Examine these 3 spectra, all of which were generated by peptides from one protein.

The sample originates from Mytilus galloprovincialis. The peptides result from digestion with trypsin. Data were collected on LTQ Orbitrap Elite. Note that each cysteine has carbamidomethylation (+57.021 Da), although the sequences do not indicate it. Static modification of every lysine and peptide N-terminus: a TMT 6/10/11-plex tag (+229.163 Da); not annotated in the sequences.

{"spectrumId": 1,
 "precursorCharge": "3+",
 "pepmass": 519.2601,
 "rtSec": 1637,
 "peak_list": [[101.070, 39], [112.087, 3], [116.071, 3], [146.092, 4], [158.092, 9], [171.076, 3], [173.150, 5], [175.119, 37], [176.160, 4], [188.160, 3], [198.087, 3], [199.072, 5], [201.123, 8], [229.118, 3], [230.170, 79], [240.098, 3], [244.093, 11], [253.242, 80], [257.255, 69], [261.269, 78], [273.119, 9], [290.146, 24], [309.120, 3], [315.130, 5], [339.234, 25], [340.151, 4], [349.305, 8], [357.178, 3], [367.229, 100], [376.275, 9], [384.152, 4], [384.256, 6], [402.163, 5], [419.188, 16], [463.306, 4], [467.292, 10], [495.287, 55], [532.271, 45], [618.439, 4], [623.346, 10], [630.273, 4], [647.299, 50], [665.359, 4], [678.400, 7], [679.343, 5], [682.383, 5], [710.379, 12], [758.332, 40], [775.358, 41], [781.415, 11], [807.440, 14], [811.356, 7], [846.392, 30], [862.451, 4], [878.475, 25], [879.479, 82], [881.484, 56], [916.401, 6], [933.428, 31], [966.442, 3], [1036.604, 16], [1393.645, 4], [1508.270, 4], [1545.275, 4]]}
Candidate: HQQSAQDLEDR (0.99)
Marked peaks:
mz,ion
101.070,imm. Q
112.087,imm. R-NH3
158.092,y1-NH3
175.119,y1
201.123,internal DL-CO
229.118,internal DL
230.170,cleaved tag
244.093,internal QD
273.119,y2-NH3
290.146,y2
315.130,internal AQD
339.234,a1
357.178,internal QDL
367.229,b1
402.163,y3-NH3
419.188,y3
467.292,a2
495.287,b2
532.271,y4
623.346,b3
630.273,y5-NH3
647.299,y5
682.383,a4
710.379,b4
758.332,y6-NH3
775.358,y6
781.415,b5
846.392,y7
916.401,y8-NH3
933.428,y8

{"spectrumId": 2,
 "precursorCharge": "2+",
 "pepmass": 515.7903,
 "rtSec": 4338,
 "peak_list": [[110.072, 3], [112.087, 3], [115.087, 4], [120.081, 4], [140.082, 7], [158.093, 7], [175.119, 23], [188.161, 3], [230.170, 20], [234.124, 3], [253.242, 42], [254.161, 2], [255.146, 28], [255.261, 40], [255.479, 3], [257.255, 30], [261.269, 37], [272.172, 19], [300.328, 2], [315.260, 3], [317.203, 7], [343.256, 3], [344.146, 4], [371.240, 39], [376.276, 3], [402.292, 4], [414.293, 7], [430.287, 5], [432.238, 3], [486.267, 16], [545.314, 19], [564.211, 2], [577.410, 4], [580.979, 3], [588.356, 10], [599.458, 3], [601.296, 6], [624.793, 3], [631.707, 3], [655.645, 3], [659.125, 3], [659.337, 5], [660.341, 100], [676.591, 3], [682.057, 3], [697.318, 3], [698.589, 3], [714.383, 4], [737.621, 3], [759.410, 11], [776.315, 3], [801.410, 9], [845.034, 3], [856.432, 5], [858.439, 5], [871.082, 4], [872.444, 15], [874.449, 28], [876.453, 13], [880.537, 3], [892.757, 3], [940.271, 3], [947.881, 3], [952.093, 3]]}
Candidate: SIDDVPR (0.99)
Marked peaks:
mz,ion
112.087,imm. R-NH3
158.093,y1-NH3
175.119,y1
230.170,cleaved tag
254.161,y2-H2O
255.146,y2-NH3
272.172,y2
317.203,b1
344.146,internal IDD
371.240,y3
402.292,a2
430.287,b2
486.267,y4
545.314,b3
601.296,y5
660.341,b4
714.383,y6
759.410,b5

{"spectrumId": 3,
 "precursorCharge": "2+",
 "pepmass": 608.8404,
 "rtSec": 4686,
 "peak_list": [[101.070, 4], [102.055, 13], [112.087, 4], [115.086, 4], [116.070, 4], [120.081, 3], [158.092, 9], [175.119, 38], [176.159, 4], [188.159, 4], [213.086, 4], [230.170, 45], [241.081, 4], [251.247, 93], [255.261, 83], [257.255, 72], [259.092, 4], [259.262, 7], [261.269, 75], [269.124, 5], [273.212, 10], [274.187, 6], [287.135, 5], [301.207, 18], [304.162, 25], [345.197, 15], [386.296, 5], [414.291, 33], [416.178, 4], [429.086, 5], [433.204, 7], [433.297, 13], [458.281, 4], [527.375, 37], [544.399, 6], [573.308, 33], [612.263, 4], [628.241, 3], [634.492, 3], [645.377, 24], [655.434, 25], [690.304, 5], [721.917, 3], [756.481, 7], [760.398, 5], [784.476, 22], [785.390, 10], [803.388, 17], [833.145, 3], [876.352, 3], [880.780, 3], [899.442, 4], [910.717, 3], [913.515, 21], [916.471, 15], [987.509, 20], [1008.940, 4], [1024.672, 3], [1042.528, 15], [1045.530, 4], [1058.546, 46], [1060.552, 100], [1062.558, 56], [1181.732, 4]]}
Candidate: ALLQEEER (0.99)
Marked peaks:
mz,ion
101.070,imm. Q
102.055,imm. E
112.087,imm. R-NH3
158.092,y1-NH3
175.119,y1
230.170,cleaved tag
273.212,a1
287.135,y2-NH3
301.207,b1
304.162,y2
386.296,a2
414.291,b2
416.178,y3-NH3
433.204,y3
527.375,b3
655.434,b4
690.304,y5
756.481,a5
784.476,b5
803.388,y6
899.442,y7-NH3
913.515,b6
916.471,y7

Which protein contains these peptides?
LTD domain-containing protein (MGAL_10B025541, A0A8B6BUK4).

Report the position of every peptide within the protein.
HQQSAQDLEDR (314-324), SIDDVPR (362-368), ALLQEEER (587-594).

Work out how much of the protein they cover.
Coverage by residue: 26 of 1108 (2%).